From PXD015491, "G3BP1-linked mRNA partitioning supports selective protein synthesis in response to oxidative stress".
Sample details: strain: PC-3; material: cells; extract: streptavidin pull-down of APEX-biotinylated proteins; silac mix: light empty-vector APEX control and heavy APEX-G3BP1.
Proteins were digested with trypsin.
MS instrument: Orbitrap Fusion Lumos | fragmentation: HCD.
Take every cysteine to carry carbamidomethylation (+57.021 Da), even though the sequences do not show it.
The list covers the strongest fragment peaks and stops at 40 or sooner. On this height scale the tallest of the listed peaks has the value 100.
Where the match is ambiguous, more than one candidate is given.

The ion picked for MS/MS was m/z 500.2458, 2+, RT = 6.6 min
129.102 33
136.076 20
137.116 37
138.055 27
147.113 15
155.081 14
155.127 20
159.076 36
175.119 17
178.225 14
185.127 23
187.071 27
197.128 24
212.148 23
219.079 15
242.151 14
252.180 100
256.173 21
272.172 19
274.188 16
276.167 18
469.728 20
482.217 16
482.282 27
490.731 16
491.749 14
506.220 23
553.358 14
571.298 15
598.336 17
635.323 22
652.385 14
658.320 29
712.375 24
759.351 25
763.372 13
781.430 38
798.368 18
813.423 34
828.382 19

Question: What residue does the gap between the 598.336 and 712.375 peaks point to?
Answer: Taking the difference yields 114.039, in agreement with asparagine (N), residue mass 114.043.

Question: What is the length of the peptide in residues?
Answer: It has 9 residues.

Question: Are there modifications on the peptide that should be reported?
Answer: Yes. To report: a heavy SILAC label on K9.

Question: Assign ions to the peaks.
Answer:
ion	m/z
y1 +K(+8)	155.127
y2 +T	256.173
y4 2+ +QV	242.151
y5 +D	598.336
y6 +N	712.375
y7 +T	813.423
b2 +DA	187.071
y1-H2O	137.116
a2	159.076

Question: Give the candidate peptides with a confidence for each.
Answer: DATNDQVTK(+8)
Confidence: confident